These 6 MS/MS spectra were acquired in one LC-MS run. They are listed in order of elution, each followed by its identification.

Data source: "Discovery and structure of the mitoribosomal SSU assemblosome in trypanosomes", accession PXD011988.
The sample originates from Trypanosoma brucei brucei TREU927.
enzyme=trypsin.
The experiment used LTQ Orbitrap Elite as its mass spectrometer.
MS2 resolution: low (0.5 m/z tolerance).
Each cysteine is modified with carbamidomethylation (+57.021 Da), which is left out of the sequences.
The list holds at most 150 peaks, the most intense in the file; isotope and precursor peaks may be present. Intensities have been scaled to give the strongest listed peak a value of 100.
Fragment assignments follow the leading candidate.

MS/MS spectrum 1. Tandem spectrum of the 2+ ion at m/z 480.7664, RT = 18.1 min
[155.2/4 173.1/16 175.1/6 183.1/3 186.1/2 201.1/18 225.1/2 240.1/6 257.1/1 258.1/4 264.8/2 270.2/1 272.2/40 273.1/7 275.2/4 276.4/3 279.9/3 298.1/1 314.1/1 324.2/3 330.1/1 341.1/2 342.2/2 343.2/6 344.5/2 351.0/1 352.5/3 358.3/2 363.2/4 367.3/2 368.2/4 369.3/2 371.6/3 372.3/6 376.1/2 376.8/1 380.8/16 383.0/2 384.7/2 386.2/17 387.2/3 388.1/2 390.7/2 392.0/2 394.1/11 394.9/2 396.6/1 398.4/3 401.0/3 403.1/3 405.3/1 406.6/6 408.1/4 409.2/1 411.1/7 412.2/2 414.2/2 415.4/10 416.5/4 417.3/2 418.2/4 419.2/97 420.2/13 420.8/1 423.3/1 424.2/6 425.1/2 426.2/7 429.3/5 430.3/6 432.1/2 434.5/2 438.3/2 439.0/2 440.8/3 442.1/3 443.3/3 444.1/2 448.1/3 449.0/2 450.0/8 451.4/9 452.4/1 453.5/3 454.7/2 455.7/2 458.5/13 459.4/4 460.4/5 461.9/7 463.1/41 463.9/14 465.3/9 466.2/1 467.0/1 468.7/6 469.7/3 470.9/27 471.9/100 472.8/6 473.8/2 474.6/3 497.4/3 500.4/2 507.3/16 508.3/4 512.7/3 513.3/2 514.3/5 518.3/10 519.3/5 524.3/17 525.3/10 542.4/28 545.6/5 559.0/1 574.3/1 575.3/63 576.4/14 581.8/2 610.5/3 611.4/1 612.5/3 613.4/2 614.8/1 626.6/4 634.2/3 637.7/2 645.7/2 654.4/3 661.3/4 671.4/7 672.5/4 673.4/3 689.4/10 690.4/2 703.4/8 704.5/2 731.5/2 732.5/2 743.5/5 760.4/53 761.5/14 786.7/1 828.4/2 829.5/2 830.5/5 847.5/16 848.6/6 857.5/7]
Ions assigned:
y1+: 175.1
y2+: 272.2
y3+: 419.2
y4+: 518.3
y5+: 575.3
y6+: 703.4
y7+: 760.4
y7++: 380.8
y8+: 847.5
b2+: 201.1
b3+: 258.1
b4+: 386.2
b5+: 443.3
b6+: 542.4
b7+: 689.4
y8-NH3+: 830.5
b2-H2O+: 183.1
b3-H2O+: 240.1
b4-H2O+: 368.2
b6-H2O+: 524.3
b7-H2O+: 671.4
a2+: 173.1
prec-H2O++: 471.9
b4+ M+1: 387.2
y3+ M+1: 420.2
y5+ M+1: 576.4
b7+ M+1: 690.4
y6+ M+1: 704.5
y7+ M+1: 761.5
y8+ M+1: 848.6
Call: LSGQGVFPR, very strong, 99%
Matched intensity: 56%
Neutral mass: 959.518 Da

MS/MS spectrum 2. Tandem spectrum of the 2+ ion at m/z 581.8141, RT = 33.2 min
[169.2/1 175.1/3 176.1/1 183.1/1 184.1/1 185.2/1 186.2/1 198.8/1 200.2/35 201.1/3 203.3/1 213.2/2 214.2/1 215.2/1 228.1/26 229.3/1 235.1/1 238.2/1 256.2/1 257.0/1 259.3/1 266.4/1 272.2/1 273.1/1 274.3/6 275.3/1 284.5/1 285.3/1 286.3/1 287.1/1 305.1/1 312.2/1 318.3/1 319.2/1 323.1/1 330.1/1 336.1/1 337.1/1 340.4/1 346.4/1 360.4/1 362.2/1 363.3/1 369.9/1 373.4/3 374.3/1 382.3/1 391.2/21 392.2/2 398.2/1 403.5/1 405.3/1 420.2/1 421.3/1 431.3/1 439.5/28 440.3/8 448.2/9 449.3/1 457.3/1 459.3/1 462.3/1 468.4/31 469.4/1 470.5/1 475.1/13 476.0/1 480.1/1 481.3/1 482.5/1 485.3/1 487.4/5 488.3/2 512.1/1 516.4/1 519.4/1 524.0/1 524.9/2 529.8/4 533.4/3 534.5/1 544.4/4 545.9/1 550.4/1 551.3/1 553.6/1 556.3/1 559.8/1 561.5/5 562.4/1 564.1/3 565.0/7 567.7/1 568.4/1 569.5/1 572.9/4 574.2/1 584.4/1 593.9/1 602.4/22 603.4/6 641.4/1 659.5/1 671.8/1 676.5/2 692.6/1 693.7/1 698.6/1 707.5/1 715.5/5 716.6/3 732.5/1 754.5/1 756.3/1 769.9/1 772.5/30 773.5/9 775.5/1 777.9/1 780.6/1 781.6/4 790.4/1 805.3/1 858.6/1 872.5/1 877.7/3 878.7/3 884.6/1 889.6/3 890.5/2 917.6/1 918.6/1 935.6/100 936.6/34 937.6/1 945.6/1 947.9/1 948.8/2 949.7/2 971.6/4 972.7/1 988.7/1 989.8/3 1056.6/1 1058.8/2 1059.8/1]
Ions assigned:
y1+: 175.1
y2+: 274.3
y4+: 487.4
y5+: 602.4
y6+: 715.5
y7+: 772.5
y8+: 935.6
y8++: 468.4
y9++: 524.9
b2+: 228.1
b3+: 391.2
b4+: 448.2
b8+: 889.6
b5-NH3+: 544.4
b9-NH3+: 971.6
a2+: 200.2
a5+: 533.4
prec-H2O++: 572.9
b3+ M+1: 392.2
b4+ M+1: 449.3
y4+ M+1: 488.3
y5+ M+1: 603.4
y6+ M+1: 716.6
y7+ M+1: 773.5
b8+ M+1: 890.5
y8+ M+1: 936.6
b9-NH3+ M+1: 972.7
Call: NIYGIDNVVR, very strong, 99%
Matched intensity: 71%
Neutral mass: 1161.614 Da

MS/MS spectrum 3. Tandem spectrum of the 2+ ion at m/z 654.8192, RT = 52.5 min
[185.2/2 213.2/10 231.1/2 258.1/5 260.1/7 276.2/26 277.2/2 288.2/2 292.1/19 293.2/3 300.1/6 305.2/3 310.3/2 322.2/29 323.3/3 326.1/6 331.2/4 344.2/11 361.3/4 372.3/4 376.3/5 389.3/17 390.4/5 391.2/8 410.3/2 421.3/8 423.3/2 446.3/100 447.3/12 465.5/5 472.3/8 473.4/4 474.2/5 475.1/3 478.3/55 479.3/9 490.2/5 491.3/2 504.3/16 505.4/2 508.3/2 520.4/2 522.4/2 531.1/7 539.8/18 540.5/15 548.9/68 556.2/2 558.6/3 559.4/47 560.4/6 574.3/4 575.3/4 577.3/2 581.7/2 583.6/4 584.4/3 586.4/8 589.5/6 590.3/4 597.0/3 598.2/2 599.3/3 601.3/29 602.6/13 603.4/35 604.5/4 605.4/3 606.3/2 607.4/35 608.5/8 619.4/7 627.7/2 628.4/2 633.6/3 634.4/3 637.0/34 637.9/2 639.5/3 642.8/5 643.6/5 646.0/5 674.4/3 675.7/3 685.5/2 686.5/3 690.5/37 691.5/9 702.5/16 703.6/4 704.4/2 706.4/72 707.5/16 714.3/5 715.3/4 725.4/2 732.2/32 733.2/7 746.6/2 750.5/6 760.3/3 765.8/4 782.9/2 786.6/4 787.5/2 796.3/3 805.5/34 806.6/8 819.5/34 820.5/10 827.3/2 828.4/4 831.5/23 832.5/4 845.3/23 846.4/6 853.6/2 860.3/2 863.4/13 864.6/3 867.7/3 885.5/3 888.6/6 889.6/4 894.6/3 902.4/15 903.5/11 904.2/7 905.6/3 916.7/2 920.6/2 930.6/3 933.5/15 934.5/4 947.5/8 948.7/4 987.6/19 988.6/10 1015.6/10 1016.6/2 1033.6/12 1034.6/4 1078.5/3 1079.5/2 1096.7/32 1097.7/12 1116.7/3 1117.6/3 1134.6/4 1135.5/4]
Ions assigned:
y2+: 276.2
y3+: 389.3
y4+: 446.3
y5+: 559.4
y6+: 690.5
y7+: 819.5
y8+: 947.5
y9+: 1078.5
y9++: 539.8
b2+: 231.1
b4+: 490.2
b7+: 863.4
b9+: 1033.6
b10+: 1134.6
y3-NH3+: 372.3
b2-H2O+: 213.2
b3-H2O+: 344.2
b4-H2O+: 472.3
b5-H2O+: 601.3
b6-H2O+: 732.2
b7-H2O+: 845.3
b8-H2O+: 902.4
y3+ M+1: 390.4
y4+ M+1: 447.3
y5+ M+1: 560.4
y6+ M+1: 691.5
y7+ M+1: 820.5
b7+ M+1: 864.6
y8+ M+1: 948.7
b9+ M+1: 1034.6
y9+ M+1: 1079.5
Call: ETMQEMLGLTR, very strong, 99%
Matched intensity: 35%
Neutral mass: 1307.624 Da

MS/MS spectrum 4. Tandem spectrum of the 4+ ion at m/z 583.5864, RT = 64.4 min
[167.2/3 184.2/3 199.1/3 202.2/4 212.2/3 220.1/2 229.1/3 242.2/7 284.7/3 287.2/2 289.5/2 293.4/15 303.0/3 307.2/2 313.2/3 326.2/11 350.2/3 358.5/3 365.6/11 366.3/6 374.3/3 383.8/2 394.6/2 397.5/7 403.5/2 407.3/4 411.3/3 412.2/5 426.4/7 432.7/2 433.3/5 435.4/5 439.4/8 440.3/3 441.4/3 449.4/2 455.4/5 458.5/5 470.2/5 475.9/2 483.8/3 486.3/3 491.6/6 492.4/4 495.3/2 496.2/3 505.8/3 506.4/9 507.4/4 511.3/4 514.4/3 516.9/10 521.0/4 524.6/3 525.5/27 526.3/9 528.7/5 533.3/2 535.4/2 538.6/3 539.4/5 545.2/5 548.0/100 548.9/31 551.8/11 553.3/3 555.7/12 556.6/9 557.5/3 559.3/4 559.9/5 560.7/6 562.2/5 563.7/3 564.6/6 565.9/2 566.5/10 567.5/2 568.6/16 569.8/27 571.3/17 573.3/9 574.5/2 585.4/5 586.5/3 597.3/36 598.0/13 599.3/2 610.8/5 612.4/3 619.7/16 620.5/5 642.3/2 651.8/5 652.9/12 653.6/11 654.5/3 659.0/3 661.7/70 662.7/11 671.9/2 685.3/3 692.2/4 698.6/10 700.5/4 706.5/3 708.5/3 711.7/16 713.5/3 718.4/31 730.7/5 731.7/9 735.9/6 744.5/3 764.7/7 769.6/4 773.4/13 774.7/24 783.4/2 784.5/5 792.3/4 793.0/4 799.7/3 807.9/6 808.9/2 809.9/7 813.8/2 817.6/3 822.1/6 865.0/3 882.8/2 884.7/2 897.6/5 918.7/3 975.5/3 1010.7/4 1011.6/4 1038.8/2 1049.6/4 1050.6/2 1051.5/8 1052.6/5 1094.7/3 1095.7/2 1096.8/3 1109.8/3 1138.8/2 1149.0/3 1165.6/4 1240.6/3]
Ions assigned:
y5+: 571.3
y10+: 1094.7
y10++: 548.0
y11++: 597.3
y12++: 661.7
y13++: 718.4
y14++: 774.7
y14+++: 516.9
y20+++: 711.7
b8+: 784.5
b9+: 897.6
b10+: 1010.7
b11++: 569.8
b12++: 619.7
y10+ M+1: 1095.7
Call: AKPTVVGMLLQVPIAELHSATR, very strong, 99%
Matched intensity: 35%
Neutral mass: 2330.316 Da

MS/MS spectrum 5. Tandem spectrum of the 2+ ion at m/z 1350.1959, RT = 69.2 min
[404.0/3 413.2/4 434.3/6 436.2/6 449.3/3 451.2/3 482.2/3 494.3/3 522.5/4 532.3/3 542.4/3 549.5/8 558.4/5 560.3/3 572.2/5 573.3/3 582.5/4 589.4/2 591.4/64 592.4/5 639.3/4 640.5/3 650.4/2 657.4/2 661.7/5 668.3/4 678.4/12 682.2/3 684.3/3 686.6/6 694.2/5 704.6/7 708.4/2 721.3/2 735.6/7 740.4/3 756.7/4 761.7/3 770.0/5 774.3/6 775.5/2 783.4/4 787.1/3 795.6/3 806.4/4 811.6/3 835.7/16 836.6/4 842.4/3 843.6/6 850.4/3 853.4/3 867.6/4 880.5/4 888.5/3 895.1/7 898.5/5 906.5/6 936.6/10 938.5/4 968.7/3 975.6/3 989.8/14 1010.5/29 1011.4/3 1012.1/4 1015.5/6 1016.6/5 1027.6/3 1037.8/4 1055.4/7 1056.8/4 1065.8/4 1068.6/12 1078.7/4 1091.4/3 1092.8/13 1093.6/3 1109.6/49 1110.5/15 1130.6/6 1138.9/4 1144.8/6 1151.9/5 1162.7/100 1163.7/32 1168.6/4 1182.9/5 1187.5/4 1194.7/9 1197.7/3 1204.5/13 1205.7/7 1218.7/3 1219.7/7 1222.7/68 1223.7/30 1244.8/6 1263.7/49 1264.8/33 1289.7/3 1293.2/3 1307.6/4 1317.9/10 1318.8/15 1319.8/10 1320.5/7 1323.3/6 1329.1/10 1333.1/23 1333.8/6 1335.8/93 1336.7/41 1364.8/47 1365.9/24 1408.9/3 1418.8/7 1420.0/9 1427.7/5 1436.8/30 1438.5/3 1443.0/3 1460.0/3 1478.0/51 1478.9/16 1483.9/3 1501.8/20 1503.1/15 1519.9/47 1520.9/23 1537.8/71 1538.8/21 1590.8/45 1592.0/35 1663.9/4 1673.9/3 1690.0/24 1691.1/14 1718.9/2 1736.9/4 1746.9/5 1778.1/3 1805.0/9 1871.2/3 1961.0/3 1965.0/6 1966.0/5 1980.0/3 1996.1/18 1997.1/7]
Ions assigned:
y5+: 591.4
y6+: 704.6
y7+: 835.7
y8+: 936.6
y10+: 1162.7
y11+: 1263.7
y12+: 1364.8
y13+: 1478.0
y14+: 1590.8
y15+: 1690.0
y16+: 1805.0
y17+: 1965.0
b4+: 436.2
b5+: 549.5
b6+: 678.4
b7+: 735.6
b9+: 1010.5
b10+: 1109.6
b11+: 1222.7
b12+: 1335.8
b13+: 1436.8
b14+: 1537.8
b18+: 1996.1
y10-H2O+: 1144.8
b5-NH3+: 532.3
b11-H2O+: 1204.5
b12-H2O+: 1317.9
b12-NH3+: 1318.8
b13-H2O+: 1418.8
b14-H2O+: 1519.9
b16-NH3+: 1746.9
a6+: 650.4
a11+: 1194.7
y5+ M+1: 592.4
y7+ M+1: 836.6
b9+ M+1: 1011.4
b10+ M+1: 1110.5
y10+ M+1: 1163.7
b11+ M+1: 1223.7
y11+ M+1: 1264.8
b12-NH3+ M+1: 1319.8
b12+ M+1: 1336.7
y12+ M+1: 1365.9
y13+ M+1: 1478.9
b14-H2O+ M+1: 1520.9
b14+ M+1: 1538.8
y14+ M+1: 1592.0
y15+ M+1: 1691.1
y17+ M+1: 1966.0
b18+ M+1: 1997.1
Call: HLNALEGCDVLITTPETMLPALYK, very strong, 99%
Matched intensity: 72%
Neutral mass: 2698.377 Da

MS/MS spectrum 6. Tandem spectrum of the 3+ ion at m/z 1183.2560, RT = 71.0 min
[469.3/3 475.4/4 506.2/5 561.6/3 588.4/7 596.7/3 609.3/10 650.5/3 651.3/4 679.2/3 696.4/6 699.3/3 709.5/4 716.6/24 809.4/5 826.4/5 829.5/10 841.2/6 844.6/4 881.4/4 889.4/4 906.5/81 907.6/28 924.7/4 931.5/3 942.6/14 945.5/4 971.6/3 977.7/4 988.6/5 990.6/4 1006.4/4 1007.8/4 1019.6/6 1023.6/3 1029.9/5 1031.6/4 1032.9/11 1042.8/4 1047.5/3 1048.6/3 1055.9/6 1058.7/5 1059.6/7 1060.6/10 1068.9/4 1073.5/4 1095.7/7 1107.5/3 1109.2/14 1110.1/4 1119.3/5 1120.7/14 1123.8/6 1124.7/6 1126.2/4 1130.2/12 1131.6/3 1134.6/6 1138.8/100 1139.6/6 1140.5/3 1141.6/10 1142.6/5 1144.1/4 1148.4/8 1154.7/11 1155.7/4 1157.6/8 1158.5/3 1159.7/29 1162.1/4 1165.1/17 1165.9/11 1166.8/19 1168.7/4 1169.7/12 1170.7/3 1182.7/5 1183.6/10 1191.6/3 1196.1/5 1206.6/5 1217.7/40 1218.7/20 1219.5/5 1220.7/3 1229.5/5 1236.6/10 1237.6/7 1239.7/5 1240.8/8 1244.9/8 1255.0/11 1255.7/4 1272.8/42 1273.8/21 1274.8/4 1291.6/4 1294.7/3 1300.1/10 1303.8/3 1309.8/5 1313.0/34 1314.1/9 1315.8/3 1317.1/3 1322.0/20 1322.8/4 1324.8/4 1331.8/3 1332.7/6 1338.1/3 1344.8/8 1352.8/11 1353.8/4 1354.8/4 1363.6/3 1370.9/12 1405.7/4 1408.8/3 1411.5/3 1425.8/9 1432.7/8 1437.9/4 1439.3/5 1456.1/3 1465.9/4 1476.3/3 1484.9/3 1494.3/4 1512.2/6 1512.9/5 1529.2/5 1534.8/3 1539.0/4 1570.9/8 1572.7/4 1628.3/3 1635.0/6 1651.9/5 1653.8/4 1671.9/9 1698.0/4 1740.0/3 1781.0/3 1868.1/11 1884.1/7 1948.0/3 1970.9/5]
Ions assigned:
y6+: 651.3
y8+: 809.4
y9+: 906.5
y10+: 1019.6
y11+: 1120.7
y12+: 1217.7
y12++: 609.3
y13+: 1331.8
y14+: 1432.7
y20++: 1032.9
y22++: 1138.8
b8+: 844.6
b9+: 931.5
b10+: 1060.6
b11+: 1159.7
b12+: 1272.8
b18+: 1868.1
b21++: 1109.2
b25++: 1322.0
y4-NH3+: 506.2
b11-H2O+: 1141.6
b12-NH3+: 1255.7
b25-H2O++: 1313.0
y26++ or b13-NH3+: 1352.8
y9+ M+1: 907.6
y12+ M+1: 1218.7
b12+ M+1: 1273.8
Call: LSTSDIQVSEVLPDGNIVTFTNPTLPSAAGTCSR, strong, 90%
Matched intensity: 45%
Neutral mass: 3546.746 Da